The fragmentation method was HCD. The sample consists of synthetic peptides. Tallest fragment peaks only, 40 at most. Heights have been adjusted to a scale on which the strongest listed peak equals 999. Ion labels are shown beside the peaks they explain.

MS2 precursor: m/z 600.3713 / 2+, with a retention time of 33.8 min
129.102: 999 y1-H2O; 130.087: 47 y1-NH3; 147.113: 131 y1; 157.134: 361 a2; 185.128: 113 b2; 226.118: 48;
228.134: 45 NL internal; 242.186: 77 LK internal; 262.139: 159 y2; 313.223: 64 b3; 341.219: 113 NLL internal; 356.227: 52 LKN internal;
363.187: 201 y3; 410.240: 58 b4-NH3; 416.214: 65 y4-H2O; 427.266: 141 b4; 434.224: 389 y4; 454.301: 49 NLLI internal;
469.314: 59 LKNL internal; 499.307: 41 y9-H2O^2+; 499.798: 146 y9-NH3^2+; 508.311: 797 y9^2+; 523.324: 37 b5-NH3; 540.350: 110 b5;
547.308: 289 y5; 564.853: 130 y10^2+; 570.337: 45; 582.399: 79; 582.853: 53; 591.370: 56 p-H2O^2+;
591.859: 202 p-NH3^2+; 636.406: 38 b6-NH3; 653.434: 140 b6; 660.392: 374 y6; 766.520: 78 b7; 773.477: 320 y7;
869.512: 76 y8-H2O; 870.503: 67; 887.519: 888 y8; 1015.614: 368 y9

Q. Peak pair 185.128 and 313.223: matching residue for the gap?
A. They sit 128.095 apart, and that matches lysine (K) (residue mass 128.095).

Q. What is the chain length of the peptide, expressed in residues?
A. 11 residues long.

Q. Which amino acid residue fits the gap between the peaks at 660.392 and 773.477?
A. Observed 113.085, residue mass 113.084, matched to leucine or isoleucine (L/I).

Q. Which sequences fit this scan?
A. ALKNLLIATDK (0.99)